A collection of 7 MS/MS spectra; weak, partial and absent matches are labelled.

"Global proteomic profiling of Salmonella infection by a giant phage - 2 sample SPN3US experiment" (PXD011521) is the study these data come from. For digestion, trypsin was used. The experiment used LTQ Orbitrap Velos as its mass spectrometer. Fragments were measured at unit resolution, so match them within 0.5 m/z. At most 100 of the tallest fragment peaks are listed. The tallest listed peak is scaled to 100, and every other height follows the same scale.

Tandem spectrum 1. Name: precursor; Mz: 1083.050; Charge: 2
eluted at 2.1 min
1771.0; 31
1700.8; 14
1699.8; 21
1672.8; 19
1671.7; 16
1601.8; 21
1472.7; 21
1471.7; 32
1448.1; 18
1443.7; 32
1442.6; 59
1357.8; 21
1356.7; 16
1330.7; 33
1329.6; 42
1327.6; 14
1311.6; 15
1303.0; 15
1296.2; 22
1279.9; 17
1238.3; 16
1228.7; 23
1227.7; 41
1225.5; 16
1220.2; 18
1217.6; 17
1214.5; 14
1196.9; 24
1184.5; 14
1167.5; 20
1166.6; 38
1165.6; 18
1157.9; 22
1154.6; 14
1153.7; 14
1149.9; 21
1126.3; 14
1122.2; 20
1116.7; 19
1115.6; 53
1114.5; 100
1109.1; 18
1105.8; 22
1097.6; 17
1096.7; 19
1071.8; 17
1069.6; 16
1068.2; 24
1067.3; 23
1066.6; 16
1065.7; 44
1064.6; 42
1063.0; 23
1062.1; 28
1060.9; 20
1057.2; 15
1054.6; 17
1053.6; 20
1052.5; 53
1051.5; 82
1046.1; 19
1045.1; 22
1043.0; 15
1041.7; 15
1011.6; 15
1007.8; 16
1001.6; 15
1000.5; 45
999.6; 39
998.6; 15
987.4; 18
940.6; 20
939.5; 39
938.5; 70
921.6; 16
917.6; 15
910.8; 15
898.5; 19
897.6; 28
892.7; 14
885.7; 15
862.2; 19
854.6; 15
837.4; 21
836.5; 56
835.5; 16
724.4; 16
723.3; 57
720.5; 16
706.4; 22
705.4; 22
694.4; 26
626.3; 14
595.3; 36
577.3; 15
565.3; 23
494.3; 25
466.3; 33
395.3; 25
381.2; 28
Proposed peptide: [Delta:H(2)C(2)]-LGLALAEDEIDYLQEAFTK 90%
Calculated mass: 2164.0940 Da
Precursor neutral mass: 2164.085 Da
Fragment matches: {"381.2": "b4", "395.3": "y3", "466.3": "y4", "494.3": "b5", "565.3": "b6", "595.3": "y5", "694.4": "b7", "705.4": "y6-H2O", "723.3": "y6", "724.4": "y6 iso1", "836.5": "y7 or y14^2+", "938.5": "b9", "939.5": "b9 iso1", "999.6": "y8", "1051.5": "b10", "1052.5": "b10 iso1", "1114.5": "y9", "1115.6": "y9 iso1", "1166.6": "b11", "1167.5": "b11 iso1", "1227.7": "y10", "1228.7": "y10 iso1", "1311.6": "b12-H2O", "1329.6": "b12", "1330.7": "b12 iso1", "1356.7": "y11", "1442.6": "b13", "1443.7": "b13 iso1", "1471.7": "y12", "1472.7": "y12 iso1", "1671.7": "y14", "1672.8": "y14 iso1", "1699.8": "b15", "1700.8": "b15 iso1", "1771.0": "b16"}

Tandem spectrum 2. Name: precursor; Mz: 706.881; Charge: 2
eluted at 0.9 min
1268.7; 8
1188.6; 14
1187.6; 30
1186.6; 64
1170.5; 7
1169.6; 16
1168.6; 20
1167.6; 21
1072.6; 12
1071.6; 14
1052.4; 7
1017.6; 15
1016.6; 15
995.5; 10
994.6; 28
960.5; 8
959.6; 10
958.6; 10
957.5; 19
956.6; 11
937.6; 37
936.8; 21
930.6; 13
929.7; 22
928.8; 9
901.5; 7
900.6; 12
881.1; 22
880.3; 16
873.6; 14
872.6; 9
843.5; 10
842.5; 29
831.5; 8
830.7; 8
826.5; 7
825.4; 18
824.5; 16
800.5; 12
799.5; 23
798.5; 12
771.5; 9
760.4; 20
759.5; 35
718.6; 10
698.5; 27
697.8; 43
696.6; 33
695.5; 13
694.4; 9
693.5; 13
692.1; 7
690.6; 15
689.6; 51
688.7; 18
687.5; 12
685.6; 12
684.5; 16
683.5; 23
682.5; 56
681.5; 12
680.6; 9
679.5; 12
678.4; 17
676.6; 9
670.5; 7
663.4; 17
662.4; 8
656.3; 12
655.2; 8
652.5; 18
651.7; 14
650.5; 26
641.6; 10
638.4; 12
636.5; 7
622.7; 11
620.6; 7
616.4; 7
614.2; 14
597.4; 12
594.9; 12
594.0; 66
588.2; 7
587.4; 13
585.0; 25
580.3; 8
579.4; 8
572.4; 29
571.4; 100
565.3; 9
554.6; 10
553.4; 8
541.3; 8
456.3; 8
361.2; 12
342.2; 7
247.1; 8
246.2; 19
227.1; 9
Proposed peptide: ILDNGTVQ[Deamidated]PLDVK 85%; ILDN[Deamidated]GTVQPLDVK 10%
Calculated mass: 1411.7559 Da
Precursor neutral mass: 1411.747 Da
Fragment matches under the best match: {"227.1": "b2", "246.2": "y2", "342.2": "b3", "361.2": "y3", "553.4": "y5-H2O", "571.4": "y5", "572.4": "y5 iso1", "594.0": "y11^2+", "614.2": "b6", "650.5": "y12^2+", "695.5": "b7-H2O", "697.8": "parent-H2O^2+", "799.5": "y7", "800.5": "y7 iso1", "824.5": "b8-H2O", "825.4": "b8-NH3", "826.5": "b8-NH3 iso1", "842.5": "b8", "843.5": "b8 iso1", "900.6": "y8", "901.5": "y8 iso1", "957.5": "y9", "958.6": "y9 iso1", "1071.6": "y10", "1072.6": "y10 iso1", "1167.6": "b11", "1186.6": "y11", "1187.6": "y11 iso1"}

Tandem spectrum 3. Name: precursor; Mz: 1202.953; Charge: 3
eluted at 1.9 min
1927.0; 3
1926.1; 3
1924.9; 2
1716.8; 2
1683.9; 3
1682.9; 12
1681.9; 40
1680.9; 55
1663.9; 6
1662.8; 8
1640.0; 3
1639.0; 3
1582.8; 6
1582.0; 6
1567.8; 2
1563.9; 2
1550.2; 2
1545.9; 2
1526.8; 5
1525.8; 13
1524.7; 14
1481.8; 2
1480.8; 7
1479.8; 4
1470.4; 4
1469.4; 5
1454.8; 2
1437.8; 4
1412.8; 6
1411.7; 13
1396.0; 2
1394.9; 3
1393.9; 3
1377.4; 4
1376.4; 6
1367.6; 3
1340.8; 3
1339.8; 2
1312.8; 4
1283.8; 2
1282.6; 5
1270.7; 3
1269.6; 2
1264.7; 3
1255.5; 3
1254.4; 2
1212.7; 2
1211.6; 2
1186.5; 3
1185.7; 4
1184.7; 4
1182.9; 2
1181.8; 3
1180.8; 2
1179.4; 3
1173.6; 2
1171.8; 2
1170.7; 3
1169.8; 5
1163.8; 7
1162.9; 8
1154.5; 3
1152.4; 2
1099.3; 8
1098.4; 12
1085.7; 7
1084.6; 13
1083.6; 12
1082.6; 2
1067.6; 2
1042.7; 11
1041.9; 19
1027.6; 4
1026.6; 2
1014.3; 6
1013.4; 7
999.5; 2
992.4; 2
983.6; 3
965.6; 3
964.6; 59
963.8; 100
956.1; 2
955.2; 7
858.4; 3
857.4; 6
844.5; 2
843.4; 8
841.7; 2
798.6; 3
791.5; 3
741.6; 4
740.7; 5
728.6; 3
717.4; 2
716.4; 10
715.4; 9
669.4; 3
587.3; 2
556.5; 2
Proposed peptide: IIDTLIDAGADALELGVPFSDPLADGPTIQ[Deamidated]NANLR 70%; IIDTLIDAGADALELGVPFSDPLADGPTIQN[Deamidated]ANLR 15%
Precursor neutral mass: 3605.837 Da
Fragment matches under the best match: {"587.3": "y5", "669.4": "b6", "716.4": "y6", "717.4": "y6 iso1", "963.8": "y18^2+", "983.6": "b10", "1027.6": "y9", "1041.9": "y20^2+", "1084.6": "y10", "1085.7": "y10 iso1", "1098.4": "b11 or y21^2+", "1264.7": "b13-H2O", "1270.7": "y12", "1282.6": "b13", "1283.8": "b13 iso1", "1312.8": "y25^2+", "1411.7": "b14", "1412.8": "b14 iso1", "1480.8": "y14", "1481.8": "y14 iso1", "1524.7": "b15", "1525.8": "b15 iso1", "1567.8": "b31^2+", "1582.0": "b16", "1680.9": "b17", "1681.9": "b17 iso1", "1924.9": "b19", "1926.1": "b19 iso1"}

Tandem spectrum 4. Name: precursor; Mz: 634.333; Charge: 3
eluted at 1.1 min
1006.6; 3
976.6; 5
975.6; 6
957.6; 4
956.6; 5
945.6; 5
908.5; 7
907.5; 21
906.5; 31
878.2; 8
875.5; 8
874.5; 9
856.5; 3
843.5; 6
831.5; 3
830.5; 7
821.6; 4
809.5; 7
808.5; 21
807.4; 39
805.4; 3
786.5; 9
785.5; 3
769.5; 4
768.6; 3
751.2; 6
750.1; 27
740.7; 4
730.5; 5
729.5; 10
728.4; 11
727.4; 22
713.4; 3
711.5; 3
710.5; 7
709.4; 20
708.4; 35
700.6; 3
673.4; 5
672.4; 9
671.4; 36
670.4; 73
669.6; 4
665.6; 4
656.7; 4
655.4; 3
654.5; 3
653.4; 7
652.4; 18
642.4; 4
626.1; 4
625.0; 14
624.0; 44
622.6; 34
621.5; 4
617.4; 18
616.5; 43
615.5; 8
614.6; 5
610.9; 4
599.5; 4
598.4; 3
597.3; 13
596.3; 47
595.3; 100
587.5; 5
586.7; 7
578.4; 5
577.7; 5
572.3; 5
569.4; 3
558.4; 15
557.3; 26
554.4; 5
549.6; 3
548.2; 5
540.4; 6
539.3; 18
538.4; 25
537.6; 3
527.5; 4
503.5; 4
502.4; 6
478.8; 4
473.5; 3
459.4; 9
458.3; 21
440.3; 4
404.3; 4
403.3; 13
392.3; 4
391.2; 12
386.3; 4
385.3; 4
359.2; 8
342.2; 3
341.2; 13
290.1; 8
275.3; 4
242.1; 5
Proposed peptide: QIN[Deamidated]SQTLGLDTLNVQQK 50%; QINSQ[Deamidated]TLGLDTLNVQQK 30%; Q[Deamidated]INSQTLGLDTLNVQQK 5%
Precursor neutral mass: 1899.977 Da
Fragment matches under the best match: {"242.1": "b2", "275.3": "y2", "403.3": "y3", "404.3": "y3 iso1", "572.3": "b5", "616.5": "y5", "617.4": "y5 iso1", "750.1": "b14^2+", "786.5": "b7", "843.5": "b8", "878.2": "b16^2+ or y16-H2O^2+", "945.6": "y8", "956.6": "b9", "957.6": "b9 iso1"}

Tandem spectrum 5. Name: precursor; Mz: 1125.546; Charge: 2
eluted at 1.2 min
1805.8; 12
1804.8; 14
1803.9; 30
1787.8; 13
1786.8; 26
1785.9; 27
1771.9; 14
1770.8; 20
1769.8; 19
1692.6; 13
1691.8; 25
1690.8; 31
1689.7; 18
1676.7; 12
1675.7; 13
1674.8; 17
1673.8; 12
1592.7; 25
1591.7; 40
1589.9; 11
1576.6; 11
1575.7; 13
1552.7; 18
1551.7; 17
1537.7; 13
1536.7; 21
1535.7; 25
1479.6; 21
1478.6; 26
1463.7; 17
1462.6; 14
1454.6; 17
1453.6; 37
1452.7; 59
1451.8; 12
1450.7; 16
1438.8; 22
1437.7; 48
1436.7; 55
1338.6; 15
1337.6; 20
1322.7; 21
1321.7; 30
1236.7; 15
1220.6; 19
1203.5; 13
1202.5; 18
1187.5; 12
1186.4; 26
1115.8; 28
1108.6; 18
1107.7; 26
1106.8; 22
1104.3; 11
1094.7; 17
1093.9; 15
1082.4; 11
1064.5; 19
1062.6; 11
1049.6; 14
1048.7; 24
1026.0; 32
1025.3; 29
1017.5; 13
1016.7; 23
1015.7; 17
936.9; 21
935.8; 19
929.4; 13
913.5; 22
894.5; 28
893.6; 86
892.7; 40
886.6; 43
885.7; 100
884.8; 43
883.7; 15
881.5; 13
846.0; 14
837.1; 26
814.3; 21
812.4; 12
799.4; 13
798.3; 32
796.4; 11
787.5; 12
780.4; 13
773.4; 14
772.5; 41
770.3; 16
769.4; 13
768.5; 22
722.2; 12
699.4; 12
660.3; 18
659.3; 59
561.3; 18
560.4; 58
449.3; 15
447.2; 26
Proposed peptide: none found
Precursor neutral mass: 2249.077 Da

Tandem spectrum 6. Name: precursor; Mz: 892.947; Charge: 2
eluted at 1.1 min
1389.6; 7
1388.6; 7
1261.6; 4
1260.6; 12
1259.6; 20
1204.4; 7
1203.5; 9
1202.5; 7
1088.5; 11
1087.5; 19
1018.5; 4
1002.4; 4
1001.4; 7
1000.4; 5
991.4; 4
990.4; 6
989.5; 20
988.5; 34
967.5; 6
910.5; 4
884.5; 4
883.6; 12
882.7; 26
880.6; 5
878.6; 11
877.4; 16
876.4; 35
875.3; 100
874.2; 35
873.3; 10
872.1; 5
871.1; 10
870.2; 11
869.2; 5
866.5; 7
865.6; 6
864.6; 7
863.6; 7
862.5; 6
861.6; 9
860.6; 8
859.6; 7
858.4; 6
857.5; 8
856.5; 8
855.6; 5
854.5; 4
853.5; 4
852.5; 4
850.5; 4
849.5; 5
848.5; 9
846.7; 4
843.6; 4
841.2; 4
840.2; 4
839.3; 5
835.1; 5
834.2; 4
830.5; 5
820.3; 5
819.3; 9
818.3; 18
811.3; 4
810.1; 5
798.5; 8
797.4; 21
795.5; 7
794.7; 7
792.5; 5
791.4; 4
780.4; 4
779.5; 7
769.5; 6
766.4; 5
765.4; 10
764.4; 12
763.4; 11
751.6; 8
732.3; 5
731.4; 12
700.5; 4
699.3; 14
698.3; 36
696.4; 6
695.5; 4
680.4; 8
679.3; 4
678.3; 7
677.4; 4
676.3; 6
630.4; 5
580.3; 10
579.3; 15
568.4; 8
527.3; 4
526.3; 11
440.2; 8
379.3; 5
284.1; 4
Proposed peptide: [Delta:H(2)C(2)]-VASLEGDVLGSYQHGAR 80%
Precursor neutral mass: 1783.879 Da
Fragment matches: {"284.1": "b3", "440.2": "y4", "526.3": "b5", "527.3": "b5 iso1", "568.4": "y5", "680.4": "b7-H2O", "698.3": "b7", "699.3": "b7 iso1", "731.4": "y6", "732.3": "y6 iso1", "797.4": "b8", "798.5": "b8 iso1", "818.3": "y7", "819.3": "y7 iso1", "875.3": "y8", "876.4": "y8 iso1", "910.5": "b9", "967.5": "b10", "988.5": "y9", "989.5": "y9 iso1", "1087.5": "y10", "1088.5": "y10 iso1", "1202.5": "y11", "1259.6": "y12", "1260.6": "y12 iso1", "1388.6": "y13", "1389.6": "y13 iso1"}

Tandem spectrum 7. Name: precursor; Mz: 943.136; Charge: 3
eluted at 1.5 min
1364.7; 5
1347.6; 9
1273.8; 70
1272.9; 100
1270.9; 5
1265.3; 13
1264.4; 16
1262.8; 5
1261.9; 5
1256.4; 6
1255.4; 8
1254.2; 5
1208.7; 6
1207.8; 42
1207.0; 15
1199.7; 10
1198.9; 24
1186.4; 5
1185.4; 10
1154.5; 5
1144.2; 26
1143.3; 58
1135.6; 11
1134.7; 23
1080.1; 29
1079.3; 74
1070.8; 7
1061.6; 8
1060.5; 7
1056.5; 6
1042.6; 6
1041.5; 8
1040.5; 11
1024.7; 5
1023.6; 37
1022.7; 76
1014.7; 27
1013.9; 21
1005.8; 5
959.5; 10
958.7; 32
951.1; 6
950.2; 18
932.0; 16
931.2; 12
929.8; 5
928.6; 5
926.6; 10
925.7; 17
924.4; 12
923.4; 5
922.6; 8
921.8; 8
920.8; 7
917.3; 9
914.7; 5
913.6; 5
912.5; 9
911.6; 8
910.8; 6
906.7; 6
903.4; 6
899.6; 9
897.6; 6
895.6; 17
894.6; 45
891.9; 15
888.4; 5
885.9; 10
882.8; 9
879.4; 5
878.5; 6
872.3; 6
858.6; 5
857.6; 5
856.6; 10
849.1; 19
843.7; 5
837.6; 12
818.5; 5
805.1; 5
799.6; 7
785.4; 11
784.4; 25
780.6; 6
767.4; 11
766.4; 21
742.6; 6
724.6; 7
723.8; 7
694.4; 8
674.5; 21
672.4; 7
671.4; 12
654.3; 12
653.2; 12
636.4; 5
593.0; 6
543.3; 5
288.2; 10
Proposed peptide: [Acetyl]-LQMQQLQQNNIVYFDLDKYDIR 65%
Precursor neutral mass: 2826.386 Da
Fragment matches: {"288.2": "y2", "543.3": "b4", "653.2": "b5-H2O", "671.4": "b5", "674.5": "y10^2+", "694.4": "y5", "723.8": "y11^2+", "766.4": "b6-H2O", "767.4": "b6-H2O iso1", "780.6": "y12^2+", "784.4": "b6", "785.4": "b6 iso1", "837.6": "y13^2+", "849.1": "y20^3+", "894.6": "y14^2+", "912.5": "b7", "913.6": "b7 iso1", "958.7": "y15^2+", "1022.7": "y16^2+", "1040.5": "b8", "1041.5": "b8 iso1", "1079.3": "y17^2+", "1143.3": "y18^2+", "1154.5": "b9", "1207.0": "y19^2+", "1270.9": "b20^2+", "1272.9": "y20^2+", "1347.6": "y10"}